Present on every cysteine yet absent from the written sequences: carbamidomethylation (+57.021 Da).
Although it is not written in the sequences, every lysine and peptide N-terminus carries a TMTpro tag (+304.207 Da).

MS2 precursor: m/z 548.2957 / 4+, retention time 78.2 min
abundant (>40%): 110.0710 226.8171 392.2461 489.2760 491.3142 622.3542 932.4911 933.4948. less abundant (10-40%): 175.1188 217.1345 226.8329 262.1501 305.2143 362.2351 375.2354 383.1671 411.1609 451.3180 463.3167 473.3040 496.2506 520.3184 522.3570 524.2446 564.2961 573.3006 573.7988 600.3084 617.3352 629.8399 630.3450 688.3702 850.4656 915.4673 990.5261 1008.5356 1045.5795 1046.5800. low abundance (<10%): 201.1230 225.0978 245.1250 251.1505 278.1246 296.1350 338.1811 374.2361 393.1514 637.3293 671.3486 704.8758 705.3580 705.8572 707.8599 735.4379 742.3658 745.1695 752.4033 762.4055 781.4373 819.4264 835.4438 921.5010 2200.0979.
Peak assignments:
491.3142 b2
933.4948 y8 13C
932.4911 y8
622.3542 b3
392.2461 b1
489.2760 y4
110.0710 Imm-H
411.1609 internal DASH
564.2961 b8-H2O^2
915.4673 y8-NH3
573.7988 b8^2 13C
1008.5356 b7
573.3006 b8^2
262.1501 y2
463.3167 a2
629.8399 b9^2
617.3352 y5
850.4656 b5
175.1188 y1
375.2354 y3
473.3040 b2-H2O
688.3702 y6
600.3084 y16^3
1045.5795 y9
305.2143 tag ion
990.5261 b7-H2O
245.1250 y2-NH3
671.3486 y6-NH3
921.5010 b6
296.1350 internal ASH
225.0978 internal SH
251.1505 internal HL
735.4379 b4
835.4438 y7
278.1246 internal ASH-H2O
338.1811 internal SHL
201.1230 internal IS
Assignment: SVMIDASHLPFAQNISR
ID confidence: 0.99
Other contenders: none in contention
PTMs: only the fixed ones
Molecular formula: C90[13C]7H157N25[15N]2O28S
Monoisotopic mass: 2189.1588 Da
Matched intensity: 68%
Bonds covered: 16 of 16
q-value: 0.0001

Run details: The peptides result from digestion with trypsin. Recorded on Orbitrap Fusion Lumos.